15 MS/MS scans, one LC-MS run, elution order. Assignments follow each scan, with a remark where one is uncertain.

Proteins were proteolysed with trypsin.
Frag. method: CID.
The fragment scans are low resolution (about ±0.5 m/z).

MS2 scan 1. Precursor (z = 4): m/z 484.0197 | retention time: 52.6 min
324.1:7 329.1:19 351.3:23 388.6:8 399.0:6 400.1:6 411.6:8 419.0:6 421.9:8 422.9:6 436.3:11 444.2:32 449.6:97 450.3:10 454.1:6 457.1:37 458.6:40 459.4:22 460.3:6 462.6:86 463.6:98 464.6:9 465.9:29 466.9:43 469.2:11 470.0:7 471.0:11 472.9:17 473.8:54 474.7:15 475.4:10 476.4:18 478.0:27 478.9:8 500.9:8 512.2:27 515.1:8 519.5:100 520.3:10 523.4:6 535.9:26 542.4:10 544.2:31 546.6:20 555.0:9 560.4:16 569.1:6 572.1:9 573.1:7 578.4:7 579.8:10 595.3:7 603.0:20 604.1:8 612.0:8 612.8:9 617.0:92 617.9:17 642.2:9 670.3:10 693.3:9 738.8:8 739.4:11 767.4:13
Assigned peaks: 329.1 (y3 +GPR), 400.1 (y4 +A), 457.1 (y5 +G), 560.4 (b8^2+), 617.0 (b9^2+ +L), 444.2 (b10^3+ +P), 767.4 (b12^2+ +FG)
Suggested sequence: [Carbamidomethyl]-LQRRPFTYLPFGAGPR - possible, 50%

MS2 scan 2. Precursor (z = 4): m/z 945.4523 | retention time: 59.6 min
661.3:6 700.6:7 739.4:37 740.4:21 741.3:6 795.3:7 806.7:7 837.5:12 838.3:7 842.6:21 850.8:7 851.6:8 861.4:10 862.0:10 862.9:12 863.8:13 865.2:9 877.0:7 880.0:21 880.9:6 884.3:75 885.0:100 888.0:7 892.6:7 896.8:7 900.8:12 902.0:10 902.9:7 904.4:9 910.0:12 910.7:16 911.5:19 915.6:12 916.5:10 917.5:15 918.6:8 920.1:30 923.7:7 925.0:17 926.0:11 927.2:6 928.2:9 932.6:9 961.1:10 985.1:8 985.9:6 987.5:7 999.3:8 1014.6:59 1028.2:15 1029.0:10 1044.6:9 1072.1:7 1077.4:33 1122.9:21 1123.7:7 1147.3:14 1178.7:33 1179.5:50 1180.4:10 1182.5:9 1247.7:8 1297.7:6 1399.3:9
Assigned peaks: none
Suggested sequence: no peptide assigned

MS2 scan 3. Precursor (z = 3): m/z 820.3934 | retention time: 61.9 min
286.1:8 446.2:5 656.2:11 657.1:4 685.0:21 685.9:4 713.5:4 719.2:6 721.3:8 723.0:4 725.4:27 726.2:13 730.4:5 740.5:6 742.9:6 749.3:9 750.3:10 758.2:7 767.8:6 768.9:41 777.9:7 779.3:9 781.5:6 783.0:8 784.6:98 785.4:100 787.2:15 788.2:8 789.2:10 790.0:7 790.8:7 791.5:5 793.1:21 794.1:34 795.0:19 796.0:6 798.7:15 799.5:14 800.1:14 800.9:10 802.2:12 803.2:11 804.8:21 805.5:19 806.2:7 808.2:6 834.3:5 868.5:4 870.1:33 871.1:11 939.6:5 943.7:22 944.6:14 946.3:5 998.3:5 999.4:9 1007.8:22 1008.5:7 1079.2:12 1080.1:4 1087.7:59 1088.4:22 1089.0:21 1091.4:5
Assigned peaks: 656.2 (y11^2+), 685.0 (y12^2+ +G), 749.3 (y13^2+ +E), 870.1 (y15^2+ +LQ), 943.7 (y16^2+ +F), 1007.8 (y17^2+ +Q), 1087.7 (y18^2+ +C[Carbamidomethyl]), 725.4 (y18^3+), 286.1 (b2 +VW), 446.2 (b3 +C[Carbamidomethyl]), 721.3 (b5 +QF), 834.3 (b6 +L), 1091.4 (b8 +QE), 730.4 (y7-NH3), 939.6 (y9-H2O)
Suggested sequence: VWC[Carbamidomethyl]QFLQEGC[Carbamidomethyl]H[Carbamidomethyl]PLVTSAVDR - unlikely, 25%; else VWC[Carbamidomethyl]QFLQEGC[Carbamidomethyl]HPLVTSAVD[Carbamidomethyl]R - unlikely, 10%
Localization is not certain.

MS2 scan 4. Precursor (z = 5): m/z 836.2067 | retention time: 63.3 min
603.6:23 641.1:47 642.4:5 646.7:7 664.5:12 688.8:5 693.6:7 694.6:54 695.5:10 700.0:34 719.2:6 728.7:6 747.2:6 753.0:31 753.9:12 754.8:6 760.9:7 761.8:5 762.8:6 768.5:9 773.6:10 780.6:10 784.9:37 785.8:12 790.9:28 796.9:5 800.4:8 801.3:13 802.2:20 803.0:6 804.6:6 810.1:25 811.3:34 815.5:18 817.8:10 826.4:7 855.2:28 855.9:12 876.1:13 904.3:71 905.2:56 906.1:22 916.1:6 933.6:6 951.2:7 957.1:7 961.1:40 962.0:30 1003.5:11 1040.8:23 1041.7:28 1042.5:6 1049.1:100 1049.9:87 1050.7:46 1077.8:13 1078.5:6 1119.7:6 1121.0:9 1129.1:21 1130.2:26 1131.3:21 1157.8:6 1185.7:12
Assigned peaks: 642.4 (y5), 1049.1 (y18^2+), 700.0 (y18^3+), 1129.1 (y19^2+ +C[Carbamidomethyl]), 753.0 (y19^3+), 1185.7 (y20^2+ +L), 811.3 (b8), 826.4 (b15^2+), 961.1 (b18^2+ +GVL), 641.1 (b18^3+), 694.6 (b19^3+ +C[Carbamidomethyl]), 790.9 (y20^3+ or y13^2+), 904.3 (b25^3+ or b17^2+)
Suggested sequence: RPPDAGGC[Carbamidomethyl]LH[Carbamidomethyl]ADTDMGVLC[Carbamidomethyl]PTGC[Carbamidomethyl]TLQQTLLNQERPIK - unlikely, 15%; else [Carbamidomethyl]-RPPDAGGC[Carbamidomethyl]LHADTDMGVLC[Carbamidomethyl]PTGC[Carbamidomethyl]TLQQTLLNQERPIK - unlikely, 10%; else RPPDAGGC[Carbamidomethyl]LHAD[Carbamidomethyl]TDMGVLC[Carbamidomethyl]PTGC[Carbamidomethyl]TLQQTLLNQERPIK - unlikely, 5%; else RPPDAGGC[Carbamidomethyl]LHADTD[Carbamidomethyl]MGVLC[Carbamidomethyl]PTGC[Carbamidomethyl]TLQQTLLNQERPIK - unlikely, 5%
Localization is not certain.

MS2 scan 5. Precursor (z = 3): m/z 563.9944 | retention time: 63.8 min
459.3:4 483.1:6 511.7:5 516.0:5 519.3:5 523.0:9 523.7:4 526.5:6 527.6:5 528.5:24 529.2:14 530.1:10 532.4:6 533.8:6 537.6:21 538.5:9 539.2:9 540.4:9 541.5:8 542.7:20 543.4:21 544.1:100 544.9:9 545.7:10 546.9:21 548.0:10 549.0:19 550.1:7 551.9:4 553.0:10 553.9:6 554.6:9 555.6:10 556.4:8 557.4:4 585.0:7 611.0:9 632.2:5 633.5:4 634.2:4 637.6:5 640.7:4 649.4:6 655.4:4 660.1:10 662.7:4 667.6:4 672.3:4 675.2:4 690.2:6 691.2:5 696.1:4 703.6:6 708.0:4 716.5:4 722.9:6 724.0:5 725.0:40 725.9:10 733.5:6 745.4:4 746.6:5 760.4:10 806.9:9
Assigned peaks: 745.4 (y6), 611.0 (y10^2+), 725.0 (y12^2+ +EV), 760.4 (y13^2+ +A), 660.1 (b11^2+)
Suggested sequence: [Carbamidomethyl]-LAEVGRVYLFLQPK - possible, 40%

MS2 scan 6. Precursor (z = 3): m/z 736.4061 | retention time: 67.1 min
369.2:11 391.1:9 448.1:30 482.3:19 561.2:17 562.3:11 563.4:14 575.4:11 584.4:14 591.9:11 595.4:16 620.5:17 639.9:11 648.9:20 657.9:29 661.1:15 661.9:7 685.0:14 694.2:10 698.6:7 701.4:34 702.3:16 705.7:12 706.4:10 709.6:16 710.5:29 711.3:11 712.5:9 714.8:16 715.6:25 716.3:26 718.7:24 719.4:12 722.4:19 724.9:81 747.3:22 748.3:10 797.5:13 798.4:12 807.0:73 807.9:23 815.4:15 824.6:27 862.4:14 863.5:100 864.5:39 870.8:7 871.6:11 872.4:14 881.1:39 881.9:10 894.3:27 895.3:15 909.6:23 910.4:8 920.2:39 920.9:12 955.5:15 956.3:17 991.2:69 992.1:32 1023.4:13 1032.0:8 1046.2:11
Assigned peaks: none
Suggested sequence: unidentified

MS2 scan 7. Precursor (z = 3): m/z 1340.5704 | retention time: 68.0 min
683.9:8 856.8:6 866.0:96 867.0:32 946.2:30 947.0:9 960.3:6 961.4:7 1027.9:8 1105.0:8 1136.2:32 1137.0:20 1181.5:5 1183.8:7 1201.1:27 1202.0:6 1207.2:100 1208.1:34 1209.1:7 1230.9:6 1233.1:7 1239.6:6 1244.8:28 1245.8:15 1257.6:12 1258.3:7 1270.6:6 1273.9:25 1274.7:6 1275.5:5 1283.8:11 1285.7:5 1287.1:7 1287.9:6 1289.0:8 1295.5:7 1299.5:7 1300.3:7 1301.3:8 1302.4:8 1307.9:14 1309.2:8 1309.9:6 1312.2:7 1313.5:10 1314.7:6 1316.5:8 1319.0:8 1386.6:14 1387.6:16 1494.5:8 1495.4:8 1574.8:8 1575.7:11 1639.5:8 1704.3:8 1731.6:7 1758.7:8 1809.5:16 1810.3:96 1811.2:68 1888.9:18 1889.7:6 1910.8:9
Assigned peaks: 960.3 (y8), 683.9 (y11^2+ +YQD), 866.0 (y15^2+), 946.2 (y16^2+ +C[Carbamidomethyl]), 1027.9 (y17^2+ +Y), 1386.6 (y23^2+), 1494.5 (y25^2+ +SE), 1574.8 (y26^2+ +C[Carbamidomethyl]), 1639.5 (y27^2+ +E), 1207.2 (y30^3+ +PDE), 1244.8 (y31^3+ +L), 1273.9 (y32^3+ +S), 1270.6 (b22^2+), 1758.7 (b30^2+), 1233.1 (b21-H2O^2+)
Suggested sequence: SLSLPDEEC[Carbamidomethyl]SEVC[Carbamidomethyl]LEGC[Carbamidomethyl]YC[Carbamidomethyl]PPGLYQDERGDC[Carbamidomethyl]VPK selected as M+1 - likely, 75%; else SLSLPDEEC[Carbamidomethyl]SEVC[Carbamidomethyl]LEGC[Carbamidomethyl]YC[Carbamidomethyl]PPGLYQ[Deamidated]DERGDC[Carbamidomethyl]VPK - unlikely, 10%
The 1 Da shift has two readings: isotope or deamidation.

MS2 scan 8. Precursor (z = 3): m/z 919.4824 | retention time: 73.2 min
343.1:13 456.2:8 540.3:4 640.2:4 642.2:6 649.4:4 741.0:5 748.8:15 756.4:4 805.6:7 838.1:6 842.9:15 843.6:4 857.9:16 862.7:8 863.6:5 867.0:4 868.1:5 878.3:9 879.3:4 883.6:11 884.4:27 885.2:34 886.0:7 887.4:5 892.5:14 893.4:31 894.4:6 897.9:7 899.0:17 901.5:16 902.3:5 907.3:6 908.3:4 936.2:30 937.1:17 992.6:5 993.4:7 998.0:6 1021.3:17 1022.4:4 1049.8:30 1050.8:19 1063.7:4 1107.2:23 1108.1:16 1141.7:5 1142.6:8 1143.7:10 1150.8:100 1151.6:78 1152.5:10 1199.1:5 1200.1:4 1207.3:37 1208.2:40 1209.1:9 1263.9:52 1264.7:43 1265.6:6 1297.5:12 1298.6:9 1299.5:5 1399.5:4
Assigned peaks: 741.0 (y15^2+), 862.7 (y17^2+ +DQ), 936.2 (y18^2+ +F), 992.6 (y19^2+ +I), 1021.3 (y20^2+ +G), 1049.8 (y21^2+ +G), 1107.2 (y22^2+ +D), 1150.8 (y23^2+ +S), 1207.3 (y24^2+ +I), 1263.9 (y25^2+ +L), 842.9 (y25^3+), 343.1 (b3 +TQL), 456.2 (b4 +I), 1063.7 (b22^2+), 1141.7 (y23-H2O^2+), 640.2 (b6-H2O)
Suggested sequence: TQLISDGGIFDQVVSTGGGGHVQLLTR selected as M+1 - probable, 85%

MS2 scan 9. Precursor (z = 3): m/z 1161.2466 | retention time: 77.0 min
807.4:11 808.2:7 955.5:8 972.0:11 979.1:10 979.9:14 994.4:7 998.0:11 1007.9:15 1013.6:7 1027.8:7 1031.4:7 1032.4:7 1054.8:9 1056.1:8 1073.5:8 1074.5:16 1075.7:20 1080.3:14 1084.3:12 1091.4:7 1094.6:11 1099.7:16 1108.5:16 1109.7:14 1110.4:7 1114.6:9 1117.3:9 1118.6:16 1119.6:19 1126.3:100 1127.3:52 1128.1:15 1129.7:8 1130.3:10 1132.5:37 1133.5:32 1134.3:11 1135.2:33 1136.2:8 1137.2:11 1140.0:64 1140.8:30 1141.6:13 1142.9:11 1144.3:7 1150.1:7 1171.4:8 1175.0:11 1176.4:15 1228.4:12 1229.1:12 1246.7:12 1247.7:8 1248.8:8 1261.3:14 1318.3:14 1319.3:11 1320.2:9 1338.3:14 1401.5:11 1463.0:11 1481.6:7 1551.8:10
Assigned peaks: 807.4 (y7), 1132.5 (y10 +PDI), 1140.0 (y20^2+), 1318.3 (y24^2+), 1551.8 (b16), 1054.8 (b21^2+), 1118.6 (b22^2+ +Q), 1175.0 (b23^2+ +L), 1481.6 (b29^2+), 1114.6 (y10-H2O), 1133.5 (y10 13C)
Suggested sequence: VSTASLTSVDPSGHVIDLVNDQLPDISISEEDK selected as M+1 - possible, 45%

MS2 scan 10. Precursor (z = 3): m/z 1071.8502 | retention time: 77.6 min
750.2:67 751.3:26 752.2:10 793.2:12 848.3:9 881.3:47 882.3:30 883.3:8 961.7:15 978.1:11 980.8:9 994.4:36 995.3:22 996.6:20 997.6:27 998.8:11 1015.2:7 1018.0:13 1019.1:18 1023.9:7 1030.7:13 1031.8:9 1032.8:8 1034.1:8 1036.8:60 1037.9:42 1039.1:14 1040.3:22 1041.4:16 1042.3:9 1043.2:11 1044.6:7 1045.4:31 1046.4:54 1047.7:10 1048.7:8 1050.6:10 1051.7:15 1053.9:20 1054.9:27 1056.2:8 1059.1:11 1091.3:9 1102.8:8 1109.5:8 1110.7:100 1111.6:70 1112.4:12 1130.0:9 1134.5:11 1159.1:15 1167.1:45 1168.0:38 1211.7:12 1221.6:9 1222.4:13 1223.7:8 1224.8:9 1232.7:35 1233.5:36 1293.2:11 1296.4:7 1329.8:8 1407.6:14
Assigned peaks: 750.2 (y6), 881.3 (y7 +M), 994.4 (y8 +I), 1221.6 (y10 +NI), 793.2 (b7), 961.7 (b17^2+), 1053.9 (b19^2+ +AN), 1110.7 (b20^2+ +I), 1167.1 (b21^2+ +I), 1232.7 (b22^2+ +M), 751.3 (y6 13C), 882.3 (y7 13C), 995.3 (y8 13C)
Suggested sequence: [Carbamidomethyl]-VVLHDGDPNEPVSDYINANIIMPEFETK - unlikely, 25%; else VVLH[Carbamidomethyl]DGDPNEPVSDYINANIIMPEFETK - unlikely, 5%
Localization is not certain.

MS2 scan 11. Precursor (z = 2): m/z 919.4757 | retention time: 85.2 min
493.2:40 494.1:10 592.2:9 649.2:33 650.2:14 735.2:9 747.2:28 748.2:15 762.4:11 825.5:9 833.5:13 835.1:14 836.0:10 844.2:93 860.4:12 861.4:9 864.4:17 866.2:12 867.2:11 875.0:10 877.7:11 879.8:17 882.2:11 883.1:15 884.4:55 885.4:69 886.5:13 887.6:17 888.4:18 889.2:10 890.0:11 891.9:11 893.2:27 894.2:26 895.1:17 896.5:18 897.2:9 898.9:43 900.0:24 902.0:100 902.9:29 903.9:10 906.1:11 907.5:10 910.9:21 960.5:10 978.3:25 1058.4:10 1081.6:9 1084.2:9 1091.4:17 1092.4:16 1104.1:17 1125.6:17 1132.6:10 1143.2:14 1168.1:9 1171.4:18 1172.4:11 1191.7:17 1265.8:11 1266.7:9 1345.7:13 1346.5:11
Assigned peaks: 493.2 (y5), 592.2 (y6 +V), 649.2 (y7 +G), 762.4 (y8 +L), 978.3 (y10 +DT), 1091.4 (y11 +I), 747.2 (b6), 860.4 (b7 +I), 1345.7 (b12), 1058.4 (b9-H2O), 1171.4 (b10-H2O), 494.1 (y5 13C), 650.2 (y7 13C), 748.2 (b6 13C), 1346.5 (b12 13C)
Suggested sequence: [Carbamidomethyl]-LSDFNIIDTLGVGGFGR - unlikely, 35%

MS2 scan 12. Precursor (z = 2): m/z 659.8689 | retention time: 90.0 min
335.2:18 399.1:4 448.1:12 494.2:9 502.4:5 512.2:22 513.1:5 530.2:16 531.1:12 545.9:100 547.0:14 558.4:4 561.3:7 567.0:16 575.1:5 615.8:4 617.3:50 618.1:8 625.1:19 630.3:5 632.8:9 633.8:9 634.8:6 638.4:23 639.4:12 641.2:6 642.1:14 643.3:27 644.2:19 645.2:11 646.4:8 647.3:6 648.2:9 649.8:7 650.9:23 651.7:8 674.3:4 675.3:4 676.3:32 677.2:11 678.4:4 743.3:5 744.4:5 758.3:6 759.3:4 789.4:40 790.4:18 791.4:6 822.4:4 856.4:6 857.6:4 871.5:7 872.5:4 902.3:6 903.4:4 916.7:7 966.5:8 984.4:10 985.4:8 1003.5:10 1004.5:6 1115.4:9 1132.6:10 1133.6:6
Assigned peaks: 335.2 (y2 +M[Carbamidomethyl]K), 448.1 (y3 +I), 561.3 (y4 +L), 676.3 (y5 +D), 789.4 (y6 +L), 1003.5 (y8 +TL), 1132.6 (y9 +E), 567.0 (y9^2+), 530.2 (b5), 643.3 (b6 +L), 758.3 (b7 +D), 871.5 (b8 +L), 984.4 (b9 +I), 399.1 (b4-H2O), 512.2 (b5-H2O), 966.5 (b9-H2O), 650.9 (precursor-H2O^2+), 513.1 (b5-H2O 13C), 677.2 (y5 13C), 790.4 (y6 13C), 872.5 (b8 13C), 1004.5 (y8 13C), 1133.6 (y9 13C)
Suggested sequence: SVETLLDLIM[Carbamidomethyl]K - likely, 65%; else SVETLLDLIMK[Carbamidomethyl] - unlikely, 10%
Localization is not certain.

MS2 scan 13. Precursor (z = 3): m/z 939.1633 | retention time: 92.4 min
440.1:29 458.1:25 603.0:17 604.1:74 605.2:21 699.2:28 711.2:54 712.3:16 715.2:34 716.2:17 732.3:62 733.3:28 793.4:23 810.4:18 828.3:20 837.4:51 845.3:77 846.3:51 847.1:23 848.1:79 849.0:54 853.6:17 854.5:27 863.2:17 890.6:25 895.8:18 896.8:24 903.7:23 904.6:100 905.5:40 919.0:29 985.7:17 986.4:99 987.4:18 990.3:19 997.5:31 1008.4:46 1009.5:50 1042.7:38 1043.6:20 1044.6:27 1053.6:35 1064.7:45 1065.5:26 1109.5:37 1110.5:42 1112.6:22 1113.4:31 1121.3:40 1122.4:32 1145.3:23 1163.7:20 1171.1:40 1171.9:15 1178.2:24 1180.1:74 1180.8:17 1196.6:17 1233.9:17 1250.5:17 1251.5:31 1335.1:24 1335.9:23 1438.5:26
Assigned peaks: 604.1 (y5), 732.3 (y6 +Q), 845.3 (y7 +L), 1008.4 (y8 +Y), 1250.5 (y10 +EL), 810.4 (y13^2+ +QLQ), 853.6 (y14^2+ +S), 1180.1 (y21^2+), 458.1 (b5), 711.2 (b8 +PGV), 1109.5 (b12), 1196.6 (b13 +S), 848.1 (b17^2+), 904.6 (b18^2+ +L), 986.4 (b19^2+ +Y), 1042.7 (b20^2+ +L), 1163.7 (b22^2+ +QN), 1335.1 (b25^2+ +N[Deamidated]DL), 828.3 (y7-NH3), 990.3 (y8-H2O), 440.1 (b5-H2O), 605.2 (y5 13C), 712.3 (b8 13C), 733.3 (y6 13C), 846.3 (y7 13C)
Suggested sequence: LGSLSPGVLDGLSQLQELYLQNN[Deamidated]DLK - possible, 50%; else LGSLSPGVLDGLSQLQELYLQN[Deamidated]NDLK - unlikely, 25%; else LGSLSPGVLDGLSQLQELYLQ[Deamidated]NNDLK - unlikely, 5%
Localization is not certain.

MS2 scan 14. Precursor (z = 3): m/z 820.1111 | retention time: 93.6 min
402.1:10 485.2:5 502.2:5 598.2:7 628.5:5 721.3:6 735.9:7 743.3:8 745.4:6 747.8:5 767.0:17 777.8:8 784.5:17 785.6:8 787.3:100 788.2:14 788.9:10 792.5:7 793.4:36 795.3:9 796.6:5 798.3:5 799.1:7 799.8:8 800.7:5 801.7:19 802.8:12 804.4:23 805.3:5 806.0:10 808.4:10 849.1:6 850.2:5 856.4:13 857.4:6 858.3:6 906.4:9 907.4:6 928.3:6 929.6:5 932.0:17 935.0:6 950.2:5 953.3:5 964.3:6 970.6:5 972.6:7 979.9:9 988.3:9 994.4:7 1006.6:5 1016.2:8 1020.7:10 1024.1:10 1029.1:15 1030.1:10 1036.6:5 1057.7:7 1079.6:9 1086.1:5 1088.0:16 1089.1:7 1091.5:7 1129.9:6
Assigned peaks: none
Suggested sequence: no peptide assigned

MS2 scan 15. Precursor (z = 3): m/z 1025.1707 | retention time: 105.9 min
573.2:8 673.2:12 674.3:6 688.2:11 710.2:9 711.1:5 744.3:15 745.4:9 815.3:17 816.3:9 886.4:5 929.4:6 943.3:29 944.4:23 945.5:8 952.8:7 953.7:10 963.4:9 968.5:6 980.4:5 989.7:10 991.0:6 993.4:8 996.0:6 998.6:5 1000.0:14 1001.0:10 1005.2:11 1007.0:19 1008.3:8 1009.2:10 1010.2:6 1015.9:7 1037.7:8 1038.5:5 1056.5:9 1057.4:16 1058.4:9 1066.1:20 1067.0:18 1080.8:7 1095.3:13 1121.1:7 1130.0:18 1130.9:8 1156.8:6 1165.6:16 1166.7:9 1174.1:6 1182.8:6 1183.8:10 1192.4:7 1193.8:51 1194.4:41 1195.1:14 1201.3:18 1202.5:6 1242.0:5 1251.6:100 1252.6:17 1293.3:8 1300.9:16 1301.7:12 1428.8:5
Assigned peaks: 673.2 (y7), 744.3 (y8 +A), 815.3 (y9 +A), 886.4 (y10 +A), 943.3 (y11 +G), 1056.5 (y12 +L), 963.4 (y20^2+), 1193.8 (y24^2+), 1251.6 (y25^2+ +D), 1300.9 (y26^2+ +V), 573.2 (b5), 688.2 (b6 +D), 952.8 (b17^2+), 1009.2 (b18^2+ +L), 1066.1 (b19^2+ +L), 1130.0 (b21^2+ +GA), 1165.6 (b22^2+ +A), 1293.3 (b25^2+ +AAI), 1428.8 (b28^2+ +EAA), 1242.0 (y25-H2O^2+), 1121.1 (b21-H2O^2+), 674.3 (y7 13C), 745.4 (y8 13C), 816.3 (y9 13C)
Suggested sequence: GTEWVDPEDPTVIAENELLGAAAAIEAAAK plus a sodium ion in place of a proton (+21.982 Da), site not determined - possible, 40%